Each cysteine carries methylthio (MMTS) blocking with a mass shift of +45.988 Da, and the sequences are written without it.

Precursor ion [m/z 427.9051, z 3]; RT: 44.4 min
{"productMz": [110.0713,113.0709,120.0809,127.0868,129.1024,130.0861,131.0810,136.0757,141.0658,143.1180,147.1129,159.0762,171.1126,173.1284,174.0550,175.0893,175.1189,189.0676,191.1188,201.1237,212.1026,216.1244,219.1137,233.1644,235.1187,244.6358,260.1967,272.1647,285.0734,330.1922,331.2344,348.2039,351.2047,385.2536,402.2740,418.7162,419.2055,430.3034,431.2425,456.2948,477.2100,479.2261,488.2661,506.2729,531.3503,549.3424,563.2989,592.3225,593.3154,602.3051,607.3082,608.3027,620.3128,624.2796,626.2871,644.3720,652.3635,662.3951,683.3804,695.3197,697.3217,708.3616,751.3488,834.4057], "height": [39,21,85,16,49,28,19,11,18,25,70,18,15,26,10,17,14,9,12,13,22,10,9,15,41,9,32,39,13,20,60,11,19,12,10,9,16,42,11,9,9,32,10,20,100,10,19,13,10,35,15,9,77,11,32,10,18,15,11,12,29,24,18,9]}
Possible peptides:
  HPLTGGGMTVALK (prob. 0.99)
Modifications: none
Share of listed intensity explained: 61%
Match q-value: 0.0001
Explained peaks: 110.0713 imm. H, 129.1024 y1-H2O, 130.0861 y1-NH3, 131.0810 int(TG-CO), 141.0658 int(TG-H2O), 143.1180 int(VA-CO), 147.1129 y1, 159.0762 int(TG), 171.1126 int(VA), 173.1284 int(TV-CO), 189.0676 int(GM), 201.1237 int(TV), 216.1244 b4-H2O(2+), 235.1187 b2, 244.6358 b5-H2O(2+), 260.1967 y2, 330.1922 b3-H2O, 331.2344 y3, 348.2039 b3, 351.2047 y7-H2O(2+), 430.3034 y4, 431.2425 b4-H2O, 488.2661 b5-H2O, 506.2729 b5, 531.3503 y5, 563.2989 b6, 592.3225 a7, 602.3051 b7-H2O, 620.3128 b7, 662.3951 y6, 751.3488 b8

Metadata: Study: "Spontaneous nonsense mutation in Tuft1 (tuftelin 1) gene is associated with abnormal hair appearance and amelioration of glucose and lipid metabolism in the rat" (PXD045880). The sample originates from Rattus norvegicus. Conditions of this sample: strain: BXH6 recombinant inbred; material: liver; genotype: Tuft1 nonsense mutant. The enzyme used for digestion was trypsin. MS instrument: Orbitrap Exploris 480 | fragmentation: HCD.